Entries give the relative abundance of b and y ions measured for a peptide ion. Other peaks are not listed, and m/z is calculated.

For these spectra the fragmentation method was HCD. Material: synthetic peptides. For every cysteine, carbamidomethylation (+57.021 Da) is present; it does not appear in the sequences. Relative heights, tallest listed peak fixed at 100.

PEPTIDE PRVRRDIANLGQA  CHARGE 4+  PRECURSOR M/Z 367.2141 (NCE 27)
260.824 7 b6+++
322.198 3 b8+++
333.220 2 b5++
360.212 100 b9+++
390.733 6 b6++
397.907 30 b10+++
416.914 60 b11+++
447.275 1 b7++
459.600 8 b12+++
482.794 3 b8++
539.815 59 b9++
596.357 4 b10++
624.868 16 b11++

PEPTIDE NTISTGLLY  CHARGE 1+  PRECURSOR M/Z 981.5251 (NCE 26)
182.081 1 y1
216.098 29 b2
295.165 22 y2
329.182 40 b3
408.249 6 y3
416.214 21 b4
465.271 3 y4
517.262 3 b5
566.318 20 y5
574.283 51 b6
653.350 33 y6
687.367 100 b7
766.435 12 y7
800.451 48 b8

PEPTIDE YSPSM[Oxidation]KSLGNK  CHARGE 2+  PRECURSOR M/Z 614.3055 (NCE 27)
147.113 4 y1
251.103 10 b2
489.258 100 y9++
532.774 16 y10++
880.456 2 y8
977.508 14 y9

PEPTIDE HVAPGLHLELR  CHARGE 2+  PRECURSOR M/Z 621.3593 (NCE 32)
175.119 6 y1
237.135 60 b2
288.203 11 y2
308.172 18 b3
334.198 2 y5++
417.246 1 y3
419.251 1 y7++
467.777 13 y8++
503.296 10 y9++
530.330 2 y4
575.330 1 b6
667.389 5 y5
780.473 1 y6
837.494 6 y7
934.547 71 y8
954.516 2 b9
1005.584 100 y9
1104.652 17 y10

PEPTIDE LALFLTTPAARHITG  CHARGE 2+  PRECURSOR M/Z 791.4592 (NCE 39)
177.087 2 y2
185.128 90 b2
298.213 59 b3
411.733 5 y8++
427.230 12 y4
445.281 10 b4
583.331 5 y5
654.368 7 y6
725.405 6 y7
822.458 100 y8
923.506 32 y9
1024.553 69 y10
1137.637 42 y11
1284.706 17 y12
1397.790 3 y13

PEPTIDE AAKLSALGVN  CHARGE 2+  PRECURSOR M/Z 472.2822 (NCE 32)
133.061 100 y1
143.081 3 b2
232.129 8 y2
271.176 3 b3
289.151 2 y3
384.261 7 b4
402.235 2 y4
471.293 4 b5
542.330 13 b6
655.414 8 b7
712.435 32 b8
801.483 3 y8
811.504 9 b9

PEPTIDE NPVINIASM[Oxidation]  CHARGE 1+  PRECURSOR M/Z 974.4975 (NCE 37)
166.053 16 y1
212.103 47 b2
253.085 17 y2
311.171 100 b3
324.122 8 y3
424.255 34 b4
538.298 12 b5
651.382 3 b6

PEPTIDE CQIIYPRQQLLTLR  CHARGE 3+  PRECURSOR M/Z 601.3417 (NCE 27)
175.119 2 y1
289.096 36 b2
402.181 20 b3
502.335 2 y4
514.322 2 y8++
515.265 4 b4
562.849 36 y9++
644.380 57 y10++
678.328 1 b5
700.922 94 y11++
757.464 100 y12++
821.494 8 y13++

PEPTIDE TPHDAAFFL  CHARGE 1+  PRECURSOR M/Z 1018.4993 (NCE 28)
336.167 15 b3
451.194 11 b4
522.231 15 b5
593.268 31 b6
740.336 42 b7
820.399 100 y7
887.405 29 b8
917.452 5 y8

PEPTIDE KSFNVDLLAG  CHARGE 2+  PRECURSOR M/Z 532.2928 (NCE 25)
147.076 70 y2
260.160 7 y3
346.174 4 b6++
402.716 18 b7++
459.258 31 b8++
477.246 2 b4
488.271 1 y5
494.777 15 b9++
576.314 7 b5
691.341 14 b6
804.425 75 b7
917.509 100 b8

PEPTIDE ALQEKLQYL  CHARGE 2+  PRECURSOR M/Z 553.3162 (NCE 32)
132.102 61 y1
185.128 69 b2
295.165 100 y2
313.187 30 b3
423.224 10 y3
442.230 18 b4
461.256 7 y7++
517.798 3 y8++
536.308 3 y4
570.325 11 b5
664.403 36 y5
683.409 38 b6
793.445 62 y6
811.467 64 b7
921.504 49 y7
974.531 11 b8

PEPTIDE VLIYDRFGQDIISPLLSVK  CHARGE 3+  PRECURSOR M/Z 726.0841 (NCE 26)
147.113 6 y1
213.160 51 b2
326.244 9 b3
328.721 2 y6++
333.213 1 y3
372.237 2 y7++
604.309 18 b10++
656.434 12 y6
660.851 5 b11++
743.466 29 y7
786.959 2 y14++
844.473 14 y15++
856.550 36 y8
926.004 75 y16++
982.546 100 y17++
1039.088 12 y18++
1084.661 2 y10
1207.611 11 b10
1320.695 2 b11

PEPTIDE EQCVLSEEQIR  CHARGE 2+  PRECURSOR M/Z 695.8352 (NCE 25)
175.119 10 y1
258.108 18 b2
288.203 6 y2
381.193 1 y6++
416.262 9 y3
418.139 14 b3
517.208 10 b4
545.304 16 y4
567.285 11 y9++
630.292 6 b5
631.314 2 y10++
674.347 23 y5
761.379 100 y6
874.463 96 y7
973.531 26 y8
1133.562 32 y9